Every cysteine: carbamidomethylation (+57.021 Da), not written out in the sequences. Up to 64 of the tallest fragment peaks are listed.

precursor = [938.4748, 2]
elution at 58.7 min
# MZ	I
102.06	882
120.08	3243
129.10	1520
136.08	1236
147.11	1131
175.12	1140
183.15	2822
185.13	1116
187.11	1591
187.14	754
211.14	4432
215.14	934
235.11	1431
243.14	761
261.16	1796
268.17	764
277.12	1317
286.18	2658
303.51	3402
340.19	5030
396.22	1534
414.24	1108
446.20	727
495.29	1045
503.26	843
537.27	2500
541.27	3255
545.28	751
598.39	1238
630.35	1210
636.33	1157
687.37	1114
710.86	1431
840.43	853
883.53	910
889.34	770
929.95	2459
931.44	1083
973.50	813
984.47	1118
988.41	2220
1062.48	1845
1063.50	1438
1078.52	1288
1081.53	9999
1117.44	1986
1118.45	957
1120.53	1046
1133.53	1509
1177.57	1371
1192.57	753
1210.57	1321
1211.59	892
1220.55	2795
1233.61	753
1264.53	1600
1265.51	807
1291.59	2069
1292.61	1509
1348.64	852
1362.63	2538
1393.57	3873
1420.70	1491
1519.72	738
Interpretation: AITIEDLM(ox)DEVGVDAIR
Reliability: 90%
Modifications: oxidation on M8 | Chemical formula: C79H134N20O30S | Calculated mass: 1874.9295 Da | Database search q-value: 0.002 | From protein: Arginine--tRNA ligase (argS, A0ABT6TPU2) | Position in protein: 390-406 | Measured neutral mass: 1874.935 Da | Order taken from the database: A1-I2, I4-E5, D9-V11, G12-I16
Fragment matches: 102.06 -> imm E, 175.12 -> y1, 185.13 -> b2, 268.17 -> b3-H2O, 286.18 -> b3, 630.35 -> y6, 929.95 -> p-NH3^2, 973.50 -> y9, 1120.53 -> y10, 1233.61 -> y11, 1348.64 -> y12

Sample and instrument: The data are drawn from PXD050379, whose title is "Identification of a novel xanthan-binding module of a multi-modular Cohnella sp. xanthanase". Organism(s): Cohnella sp. Sample details: strain: 56 VKM B-36720; genome: JAZDQE000000000; material: culture supernatant (secretome); extract: in-gel tryptic digest. Protein cleavage by trypsin. Instrument and fragmentation method: Q Exactive HF, HCD.